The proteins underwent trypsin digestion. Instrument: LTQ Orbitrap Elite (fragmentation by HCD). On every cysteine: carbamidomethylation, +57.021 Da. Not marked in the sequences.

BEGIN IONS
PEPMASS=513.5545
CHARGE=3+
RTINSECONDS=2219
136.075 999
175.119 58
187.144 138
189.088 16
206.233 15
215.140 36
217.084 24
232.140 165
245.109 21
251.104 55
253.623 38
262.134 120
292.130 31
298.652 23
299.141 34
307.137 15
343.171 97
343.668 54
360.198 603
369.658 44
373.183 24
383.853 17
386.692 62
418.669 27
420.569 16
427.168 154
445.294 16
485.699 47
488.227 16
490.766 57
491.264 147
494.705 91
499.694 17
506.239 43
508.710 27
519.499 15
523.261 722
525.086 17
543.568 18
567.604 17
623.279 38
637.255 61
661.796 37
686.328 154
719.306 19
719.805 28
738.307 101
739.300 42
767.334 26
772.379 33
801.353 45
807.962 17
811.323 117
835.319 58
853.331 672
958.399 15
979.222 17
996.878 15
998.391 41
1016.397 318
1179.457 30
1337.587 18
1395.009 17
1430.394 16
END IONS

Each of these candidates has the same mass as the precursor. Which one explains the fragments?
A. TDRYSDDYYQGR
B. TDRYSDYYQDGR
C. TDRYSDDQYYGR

Candidate A: TDRYSDDYYQGR. b and y ions matched in the spectrum: 20 for A, 10 for B and 14 for C.

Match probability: 99%
Assigned peaks:
ion	m/z
y1	175.119
y2	232.140
y3	360.198
y4	523.261
y4 2+	262.134
y5	686.328
y5 2+	343.668
y6	801.353
y10 2+	661.796
y11 2+	719.306
b2	217.084
b3	373.183
b5	623.279
b6	738.307
b6 2+	369.658
b7	853.331
b7 2+	427.168
b8	1016.397
b8 2+	508.710
b9	1179.457
y3-NH3	343.171
y4-NH3	506.239
y4-NH3 2+	253.623
b7-H2O	835.319
b8-H2O	998.391
b8-H2O 2+	499.694
a2	189.088
internal-YS	251.104
internal-YQ	292.130
immonium Y	136.075
y11 2+ isotope	719.805